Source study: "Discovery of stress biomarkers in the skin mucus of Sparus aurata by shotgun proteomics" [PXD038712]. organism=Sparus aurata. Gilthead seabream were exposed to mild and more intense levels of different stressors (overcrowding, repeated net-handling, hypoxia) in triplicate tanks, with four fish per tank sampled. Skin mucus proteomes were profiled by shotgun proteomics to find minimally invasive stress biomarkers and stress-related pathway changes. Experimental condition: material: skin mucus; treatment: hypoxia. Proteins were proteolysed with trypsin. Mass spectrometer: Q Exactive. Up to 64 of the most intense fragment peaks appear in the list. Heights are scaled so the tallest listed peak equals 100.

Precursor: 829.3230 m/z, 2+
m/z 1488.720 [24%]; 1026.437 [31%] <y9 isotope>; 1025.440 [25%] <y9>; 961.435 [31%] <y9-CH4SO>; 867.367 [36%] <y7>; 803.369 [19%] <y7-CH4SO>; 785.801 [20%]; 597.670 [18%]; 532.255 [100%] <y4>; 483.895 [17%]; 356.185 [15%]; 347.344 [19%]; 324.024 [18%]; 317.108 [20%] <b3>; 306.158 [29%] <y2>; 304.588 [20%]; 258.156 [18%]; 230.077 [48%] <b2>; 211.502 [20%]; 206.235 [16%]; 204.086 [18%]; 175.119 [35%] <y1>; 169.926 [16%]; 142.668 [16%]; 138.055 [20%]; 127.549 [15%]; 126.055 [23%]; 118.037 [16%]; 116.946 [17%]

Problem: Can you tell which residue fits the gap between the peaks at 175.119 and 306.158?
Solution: Observed difference: 131.039. Matching residue: methionine (M). Residue mass: 131.040.

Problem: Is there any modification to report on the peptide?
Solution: Yes, it has oxidation on M9.

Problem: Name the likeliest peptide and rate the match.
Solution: NDSDNSGTM[Oxidation]STPEMR
Match confidence: 0.99
Also possible: none close